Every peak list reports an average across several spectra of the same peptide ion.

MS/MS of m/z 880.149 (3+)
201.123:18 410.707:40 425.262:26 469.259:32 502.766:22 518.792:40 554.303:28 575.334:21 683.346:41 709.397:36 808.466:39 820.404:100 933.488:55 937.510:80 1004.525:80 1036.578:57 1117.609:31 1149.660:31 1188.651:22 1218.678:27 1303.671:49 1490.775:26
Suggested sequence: RVNPELVEVLSVDALAIHEEHLR
Estimated confidence: 0.99
Modifications: none
Monoisotopic mass: 2637.4238 Da
Intensity explained: 97%
Source protein: Glutamate synthase [NADPH] large chain (gltB, P09831)
Location: 1406-1428
Residues the ladder does not order: R1-L6, S11-V12, H21-R23
Annotation: 820.404: y6 | 937.510: b8 | 1004.525: y8 | 1036.578: b9 | 933.488: y7 | 1303.671: y11 | 683.346: y5 | 518.792: b9^2+ | 410.707: y6^2+ | 808.466: b7 | 709.397: b6 | 469.259: b8^2+ | 1149.660: b10 | 1117.609: y9 | 554.303: y4 | 1218.678: b11-18 | 425.262: y3 | 1188.651: y10 | 502.766: y8^2+ | 575.334: b10^2+ | 201.123: int LS

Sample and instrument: The specimen is from Escherichia coli. Fragmentation = HCD.